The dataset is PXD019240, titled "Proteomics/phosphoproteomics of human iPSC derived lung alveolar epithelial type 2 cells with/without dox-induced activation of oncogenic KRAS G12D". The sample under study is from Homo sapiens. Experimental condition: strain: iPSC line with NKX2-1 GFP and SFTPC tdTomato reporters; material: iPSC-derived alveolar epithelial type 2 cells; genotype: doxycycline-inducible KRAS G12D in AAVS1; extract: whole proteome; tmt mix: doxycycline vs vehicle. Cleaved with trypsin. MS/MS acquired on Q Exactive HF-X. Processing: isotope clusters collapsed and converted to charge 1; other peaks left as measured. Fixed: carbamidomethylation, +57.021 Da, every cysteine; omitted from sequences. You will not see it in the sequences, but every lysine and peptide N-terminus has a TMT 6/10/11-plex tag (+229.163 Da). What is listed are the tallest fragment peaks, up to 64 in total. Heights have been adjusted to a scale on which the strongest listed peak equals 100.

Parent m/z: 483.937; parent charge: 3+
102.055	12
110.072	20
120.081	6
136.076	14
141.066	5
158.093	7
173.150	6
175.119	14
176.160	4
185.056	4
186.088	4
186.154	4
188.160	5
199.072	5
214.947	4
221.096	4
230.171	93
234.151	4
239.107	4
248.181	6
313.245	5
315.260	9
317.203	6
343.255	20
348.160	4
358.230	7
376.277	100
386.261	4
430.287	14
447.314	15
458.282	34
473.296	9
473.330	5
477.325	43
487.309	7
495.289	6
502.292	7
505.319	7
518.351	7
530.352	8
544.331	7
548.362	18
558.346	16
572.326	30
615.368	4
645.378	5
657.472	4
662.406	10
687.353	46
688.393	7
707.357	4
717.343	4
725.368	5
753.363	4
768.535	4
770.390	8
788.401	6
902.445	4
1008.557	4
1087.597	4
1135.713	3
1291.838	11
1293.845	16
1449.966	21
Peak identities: 376.277 (y1 +K), 477.325 (y2 +T), 548.362 (y3 +A), 662.406 (y4 +N), 343.255 (b1 +L), 458.282 (b2 +D), 572.326 (b3 +N), 687.353 (b4 +D), 788.401 (b5 +T), 902.445 (b6 +N), 530.352 (y3-H2O), 645.378 (y4-NH3), 770.390 (b5-H2O), 315.260 (a1), 430.287 (a2), 544.331 (a3), 158.093 (int. NA-CO), 186.088 (int. NA), 230.171 (whole tag)
Top hit: LDNDTNATK
Probability: 0.99
Chemical formula: C55[13C]8H106N14[15N]2O22
Theoretical neutral mass: 1448.7877 Da
Species: Homo sapiens